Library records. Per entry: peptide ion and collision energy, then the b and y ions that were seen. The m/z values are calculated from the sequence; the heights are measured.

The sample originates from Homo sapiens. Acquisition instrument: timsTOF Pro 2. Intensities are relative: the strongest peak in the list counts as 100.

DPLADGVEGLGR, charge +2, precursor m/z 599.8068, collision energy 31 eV
213.09	72	b2
326.17	71	b3
397.21	61	b4
569.26	60	b6
797.37	61	b8
802.41	45	y8
854.39	100	b9
873.44	90	y9
986.53	50	y10

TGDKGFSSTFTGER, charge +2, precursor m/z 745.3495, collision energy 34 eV
361.18	60	y3
402.20	64	b4
606.29	57	b6
609.30	81	y5
693.32	35	b7
710.35	36	y6
797.38	57	y7
884.41	35	y8
1028.47	56	b10
1031.48	100	y9
1088.50	81	y10
1129.52	29	b11
1331.62	31	y12

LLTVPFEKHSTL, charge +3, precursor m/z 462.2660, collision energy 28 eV
227.18	49	b2
457.24	35	y4
479.75	100	y8^2+
529.29	25	y9^2+
579.81	56	y10^2+
585.34	42	y5
627.35	39	b11^2+
714.38	28	y6
861.45	28	y7
958.50	34	y8

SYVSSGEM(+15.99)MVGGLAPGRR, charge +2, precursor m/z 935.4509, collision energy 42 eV
556.33	75	y5
726.44	35	y7
783.46	40	y8
1013.57	38	y10
1314.57	100	b13

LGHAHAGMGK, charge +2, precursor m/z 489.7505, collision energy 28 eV
204.13	42	y2
308.17	88	b3
335.17	63	y3
379.21	55	b4
392.20	56	y4
463.23	24	y5
516.27	20	b5
587.30	100	b6
600.29	52	y6
644.33	50	b7
671.33	67	y7
775.37	42	b8
808.39	32	y8
832.39	81	b9
865.41	40	y9

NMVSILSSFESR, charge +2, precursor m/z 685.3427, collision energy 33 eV
345.16	73	b3
432.19	63	b4
538.26	54	y4
545.28	54	b5
625.29	32	y5
658.36	32	b6
712.33	67	y6
745.39	23	b7
825.41	93	y7
938.49	50	y8
979.49	32	b9
1025.53	100	y9
1124.59	56	y10

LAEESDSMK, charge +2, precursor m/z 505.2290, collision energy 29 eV
314.17	32	b3
365.19	5	y3
443.21	23	b4
480.21	36	y4
530.25	9	b5
567.24	74	y5
696.29	52	y6
732.30	21	b7
825.33	100	y7
863.35	8	b8
896.37	66	y8

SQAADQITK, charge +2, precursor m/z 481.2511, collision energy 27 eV
216.10	7	b2
248.16	3	y2
287.14	6	b3
358.17	4	b4
361.24	4	y3
473.20	3	b5
489.30	5	y4
601.26	6	b6
604.33	16	y5
675.37	23	y6
714.34	3	b7
746.40	100	y7
815.39	4	b8
874.46	4	y8

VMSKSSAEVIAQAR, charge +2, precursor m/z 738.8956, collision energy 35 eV
231.12	100	b2
445.25	25	y4
446.24	61	b4
533.28	51	b5
558.34	27	y5
620.31	57	b6
657.40	76	y6
691.34	50	b7
786.45	50	y7
820.39	28	b8
857.48	49	y8
919.46	12	b9
944.52	95	y9
1031.55	40	y10
1032.54	12	b10
1246.68	42	y12

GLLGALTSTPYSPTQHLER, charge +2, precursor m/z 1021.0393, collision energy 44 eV
412.26	41	b5
525.34	70	b6
554.30	11	y4
626.39	56	b7
713.42	99	b8
783.41	37	y6
814.47	100	b9
880.46	71	y7
967.50	56	y8
1130.56	42	y9
1161.61	13	b12
1227.61	47	y10
1328.66	41	y11
1415.69	11	y12
1487.77	26	b15
1516.74	23	y13
1629.82	22	y14

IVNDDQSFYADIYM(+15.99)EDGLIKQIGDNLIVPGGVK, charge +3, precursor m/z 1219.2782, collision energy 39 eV
442.23	77	b4
457.28	100	y5
557.26	19	b5
775.97	87	y15^2+
861.02	21	y17^2+
896.56	73	y9
919.42	42	b8
1056.57	100	y20^2+
1082.48	29	b9
1238.07	79	b21^2+
1369.21	50	y25^2+

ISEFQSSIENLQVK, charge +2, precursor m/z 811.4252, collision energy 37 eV
201.12	38	b2
246.18	27	y2
330.17	31	b3
374.24	41	y3
477.23	55	b4
487.32	29	y4
601.37	46	y5
605.29	88	b5
692.32	14	b6
730.41	100	y6
779.36	48	b7
843.49	56	y7
892.44	43	b8
930.53	39	y8
1017.56	49	y9
1021.48	15	b9
1135.53	27	b10
1145.62	25	y10
1292.68	25	y11
1376.67	7	b12
1421.73	56	y12
1475.74	14	b13

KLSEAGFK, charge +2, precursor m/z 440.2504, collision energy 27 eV
242.19	15	b2
294.18	9	y2
329.22	7	b3
351.20	13	y3
422.24	10	y4
458.26	7	b4
529.30	3	b5
551.28	12	y5
586.32	9	b6
638.31	100	y6
733.39	11	b7
751.40	44	y7